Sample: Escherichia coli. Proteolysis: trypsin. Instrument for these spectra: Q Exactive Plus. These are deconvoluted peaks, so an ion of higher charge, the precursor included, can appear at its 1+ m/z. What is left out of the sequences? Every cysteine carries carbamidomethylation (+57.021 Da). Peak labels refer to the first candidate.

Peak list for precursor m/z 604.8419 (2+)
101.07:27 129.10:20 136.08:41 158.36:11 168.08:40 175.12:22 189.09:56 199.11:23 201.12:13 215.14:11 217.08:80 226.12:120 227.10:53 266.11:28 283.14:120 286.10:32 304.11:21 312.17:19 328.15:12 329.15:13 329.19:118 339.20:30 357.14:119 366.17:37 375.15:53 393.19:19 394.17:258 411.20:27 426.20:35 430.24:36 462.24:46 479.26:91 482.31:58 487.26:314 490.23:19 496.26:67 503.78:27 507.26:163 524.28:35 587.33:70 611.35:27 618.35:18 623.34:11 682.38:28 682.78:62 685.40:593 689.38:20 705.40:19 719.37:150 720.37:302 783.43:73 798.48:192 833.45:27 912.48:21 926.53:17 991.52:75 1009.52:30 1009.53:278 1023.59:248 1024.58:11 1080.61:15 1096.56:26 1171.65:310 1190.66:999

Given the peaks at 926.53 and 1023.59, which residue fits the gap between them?
It works out to 97.06, which fits proline (P) (residue mass 97.05).

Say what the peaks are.
101.07 → a1
168.08 → b2-H2O
175.12 → y1
266.11 → b3-NH3
283.14 → b3
312.17 → y3-NH3
329.19 → y3
339.20 → int PQI
393.19 → b4-H2O
394.17 → b4-NH3
411.20 → b4
430.24 → y4
487.26 → y5
503.78 → y10-NH3^2+
507.26 → b5-NH3
524.28 → b5
623.34 → b6
685.40 → y7
705.40 → b7-NH3
798.48 → y8
926.53 → y9
1023.59 → y10
1080.61 → y11

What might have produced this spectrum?
QGPQIVVGTPGR (99%)

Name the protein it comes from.
ATP-dependent RNA helicase DeaD (deaD, Q8XA87), residues 124 to 135.

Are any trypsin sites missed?
Zero.